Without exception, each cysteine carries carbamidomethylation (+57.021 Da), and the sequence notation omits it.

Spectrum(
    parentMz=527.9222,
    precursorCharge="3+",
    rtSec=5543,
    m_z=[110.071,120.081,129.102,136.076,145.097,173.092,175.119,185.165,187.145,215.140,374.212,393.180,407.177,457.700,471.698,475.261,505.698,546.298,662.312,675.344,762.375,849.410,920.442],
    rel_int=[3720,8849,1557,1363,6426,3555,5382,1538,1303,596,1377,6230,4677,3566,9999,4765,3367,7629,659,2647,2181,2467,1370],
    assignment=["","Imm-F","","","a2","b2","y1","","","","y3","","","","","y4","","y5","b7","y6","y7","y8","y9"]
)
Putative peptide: TAFDGAVASSEATAQR - almost certain
Error: +1.1 ppm
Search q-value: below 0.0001
Protein match: Ribose-5-phosphate isomerase A (rpiA, Q88CN0)
Protein's organism: Pseudomonas putida
Observed mass: 1580.745 Da
Residues the ladder does not order: T1-A2, F3-V7, A14-Q15

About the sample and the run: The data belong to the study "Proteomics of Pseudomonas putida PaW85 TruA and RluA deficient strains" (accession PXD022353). Derived from Pseudomonas putida KT2440. The protein sample was treated with trypsin for digestion. The instrument used was LTQ Orbitrap XL.